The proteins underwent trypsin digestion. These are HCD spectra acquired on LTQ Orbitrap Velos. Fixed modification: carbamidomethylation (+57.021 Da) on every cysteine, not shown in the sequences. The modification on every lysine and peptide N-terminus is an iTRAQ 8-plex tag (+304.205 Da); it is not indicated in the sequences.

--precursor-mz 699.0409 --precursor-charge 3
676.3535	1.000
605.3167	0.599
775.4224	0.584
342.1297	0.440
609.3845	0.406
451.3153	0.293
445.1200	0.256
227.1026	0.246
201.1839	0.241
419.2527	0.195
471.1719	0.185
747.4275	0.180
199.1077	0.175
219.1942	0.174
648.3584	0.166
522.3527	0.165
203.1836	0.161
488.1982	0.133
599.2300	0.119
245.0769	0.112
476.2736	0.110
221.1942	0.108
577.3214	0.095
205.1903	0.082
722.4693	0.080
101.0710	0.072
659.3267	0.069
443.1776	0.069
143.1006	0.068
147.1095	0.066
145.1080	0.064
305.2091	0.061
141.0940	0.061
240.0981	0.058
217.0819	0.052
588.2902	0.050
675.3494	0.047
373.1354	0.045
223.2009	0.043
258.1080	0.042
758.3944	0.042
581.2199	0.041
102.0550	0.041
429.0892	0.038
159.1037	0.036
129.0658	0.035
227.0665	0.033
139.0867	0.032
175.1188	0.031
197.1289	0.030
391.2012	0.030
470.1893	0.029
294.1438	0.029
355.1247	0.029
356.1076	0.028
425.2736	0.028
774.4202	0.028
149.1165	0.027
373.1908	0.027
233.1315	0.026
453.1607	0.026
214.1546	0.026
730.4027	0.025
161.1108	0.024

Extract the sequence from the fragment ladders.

The precursor's neutral mass is 2094.101 Da, given m/z 699.0409 and charge 3+.

y series, read from the C-terminus, beginning at water plus a proton (19.018):
y1 451.3153: +432.2975 = K(+304.21)
y2 522.3527: +71.0374 = A
y3 609.3845: +87.0318 = S
y4 722.4693: +113.0848 = L/I
End of the y ladder to MH+: 1372.64 = a gap of unknown composition

b-ion ladder, read starting at the N-terminus, from a single proton (1.007):
b1 419.2527: +418.2454 = N with the terminal +304.21
b2 476.2736: +57.0209 = G
b3 605.3167: +129.0431 = E
b4 676.3535: +71.0368 = A
b5 775.4224: +99.0689 = V

Joining the ladders at b 775.4224 and y 722.4693: 598.22 = a gap of unknown composition

What the steps support is NGEAV[gap 598.22]LSAK; they leave the rest open. I and L are not distinguished.

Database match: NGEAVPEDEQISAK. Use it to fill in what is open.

598.22 = PEDEQ (calculated 598.223)
Peptide mass: 2094.105 Da (calculated).

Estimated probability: 99%
Fragment matches: [(451.3153, "y1"), (522.3527, "y2"), (609.3845, "y3"), (722.4693, "y4"), (419.2527, "b1"), (476.2736, "b2"), (605.3167, "b3"), (676.3535, "b4"), (775.4224, "b5"), (588.2902, "b3-NH3"), (659.3267, "b4-NH3"), (758.3944, "b5-NH3"), (577.3214, "a3"), (648.3584, "a4"), (747.4275, "a5"), (197.1289, "internal VP"), (199.1077, "internal PE-CO"), (217.0819, "internal ED-CO"), (227.0665, "internal ED-H2O"), (227.1026, "internal PE"), (240.0981, "internal EQ-H2O"), (245.0769, "internal ED"), (258.1080, "internal EQ"), (342.1297, "internal PED"), (355.1247, "internal DEQ-H2O"), (373.1354, "internal DEQ"), (471.1719, "internal PEDE"), (599.2300, "internal PEDEQ"), (101.0710, "imm(Q)"), (102.0550, "imm(E)"), (305.2091, "whole tag")]